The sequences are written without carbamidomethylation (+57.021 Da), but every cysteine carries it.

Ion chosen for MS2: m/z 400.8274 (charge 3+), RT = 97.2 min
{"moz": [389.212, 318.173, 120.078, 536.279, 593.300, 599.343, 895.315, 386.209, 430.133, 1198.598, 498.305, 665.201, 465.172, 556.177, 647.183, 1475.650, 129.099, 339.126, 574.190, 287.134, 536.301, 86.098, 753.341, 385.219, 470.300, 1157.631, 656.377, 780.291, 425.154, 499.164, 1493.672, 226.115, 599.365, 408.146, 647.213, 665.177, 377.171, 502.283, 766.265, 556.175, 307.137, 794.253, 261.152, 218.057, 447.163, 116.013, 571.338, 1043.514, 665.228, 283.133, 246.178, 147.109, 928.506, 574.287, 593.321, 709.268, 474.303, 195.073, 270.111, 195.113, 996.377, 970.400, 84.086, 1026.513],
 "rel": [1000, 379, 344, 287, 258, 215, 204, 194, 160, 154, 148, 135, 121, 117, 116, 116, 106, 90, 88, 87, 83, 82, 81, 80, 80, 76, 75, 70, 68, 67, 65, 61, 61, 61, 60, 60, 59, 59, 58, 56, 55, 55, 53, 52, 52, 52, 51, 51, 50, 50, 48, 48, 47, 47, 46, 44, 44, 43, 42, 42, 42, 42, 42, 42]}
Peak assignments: 261.152 = y2 | 318.173 = y3 | 389.212 = y4 | 195.113 = y4(2+) | 536.279 = y5 | 593.300 = y6 | 753.341 = y7 | 377.171 = y7(2+) | 970.400 = y9 | 665.201 = b6 | 270.111 = b3-18 | 430.133 = b4-18 | 647.183 = b6-18 | 794.253 = b7-18 | 218.057 = internal GC | 120.078 = Imm-F
Best match: ETGCCGFAGNK 99%
Theoretical neutral mass: 1199.4699 Da
Error: -8.0 ppm
Share of listed intensity explained: 46%
Stretches of unproven order: E1-T2, G3-C4, N10-K11

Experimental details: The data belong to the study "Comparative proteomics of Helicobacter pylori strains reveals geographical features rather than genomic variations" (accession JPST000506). enzyme=trypsin.